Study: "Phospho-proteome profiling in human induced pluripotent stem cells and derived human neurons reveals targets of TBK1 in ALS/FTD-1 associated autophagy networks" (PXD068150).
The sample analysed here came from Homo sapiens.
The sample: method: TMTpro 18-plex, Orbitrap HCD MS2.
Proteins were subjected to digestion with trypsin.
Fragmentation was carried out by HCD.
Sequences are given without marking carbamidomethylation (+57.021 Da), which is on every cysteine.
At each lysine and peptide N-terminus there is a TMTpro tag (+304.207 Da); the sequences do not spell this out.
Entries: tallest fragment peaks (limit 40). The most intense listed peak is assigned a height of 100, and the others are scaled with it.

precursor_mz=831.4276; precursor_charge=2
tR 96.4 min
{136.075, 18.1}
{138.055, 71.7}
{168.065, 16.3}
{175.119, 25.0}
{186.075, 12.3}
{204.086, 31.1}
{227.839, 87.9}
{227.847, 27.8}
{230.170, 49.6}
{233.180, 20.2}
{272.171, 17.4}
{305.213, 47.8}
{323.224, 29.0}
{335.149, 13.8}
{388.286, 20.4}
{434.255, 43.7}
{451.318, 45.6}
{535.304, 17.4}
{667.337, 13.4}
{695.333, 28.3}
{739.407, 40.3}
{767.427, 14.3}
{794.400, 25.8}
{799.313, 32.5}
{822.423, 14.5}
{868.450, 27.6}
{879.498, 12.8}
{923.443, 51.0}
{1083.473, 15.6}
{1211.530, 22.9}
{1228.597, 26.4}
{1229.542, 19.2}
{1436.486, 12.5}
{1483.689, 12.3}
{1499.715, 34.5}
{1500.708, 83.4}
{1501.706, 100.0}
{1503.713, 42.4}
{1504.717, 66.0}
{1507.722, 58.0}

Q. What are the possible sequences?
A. ETCVECQK [99%]

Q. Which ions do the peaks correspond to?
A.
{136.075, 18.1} [?]
{138.055, 71.7} [?]
{168.065, 16.3} [?]
{175.119, 25.0} [?]
{186.075, 12.3} [?]
{204.086, 31.1} [?]
{227.839, 87.9} [?]
{227.847, 27.8} [?]
{230.170, 49.6} [?]
{233.180, 20.2} [?]
{272.171, 17.4} [?]
{305.213, 47.8} [cleaved tag]
{323.224, 29.0} [?]
{335.149, 13.8} [?]
{388.286, 20.4} [?]
{434.255, 43.7} [b1]
{451.318, 45.6} [y1]
{535.304, 17.4} [b2]
{667.337, 13.4} [a3]
{695.333, 28.3} [b3]
{739.407, 40.3} [y3]
{767.427, 14.3} [?]
{794.400, 25.8} [b4]
{799.313, 32.5} [?]
{822.423, 14.5} [precursor-H2O^2]
{868.450, 27.6} [y4]
{879.498, 12.8} [?]
{923.443, 51.0} [b5]
{1083.473, 15.6} [b6]
{1211.530, 22.9} [b7]
{1228.597, 26.4} [y7]
{1229.542, 19.2} [?]
{1436.486, 12.5} [?]
{1483.689, 12.3} [?]
{1499.715, 34.5} [?]
{1500.708, 83.4} [?]
{1501.706, 100.0} [?]
{1503.713, 42.4} [?]
{1504.717, 66.0} [?]
{1507.722, 58.0} [?]

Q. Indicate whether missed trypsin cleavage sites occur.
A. There are none.

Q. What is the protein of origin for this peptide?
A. LIM domain and actin-binding protein 1 (LIMA1, Q9UHB6), residues 388 to 395.

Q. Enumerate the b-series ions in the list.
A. b1, b2, b3, b4, b5, b6 and b7.

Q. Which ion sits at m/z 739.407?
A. The identity of the m/z 739.407 peak is y3: the last 3 residues (CQK), charge 1+.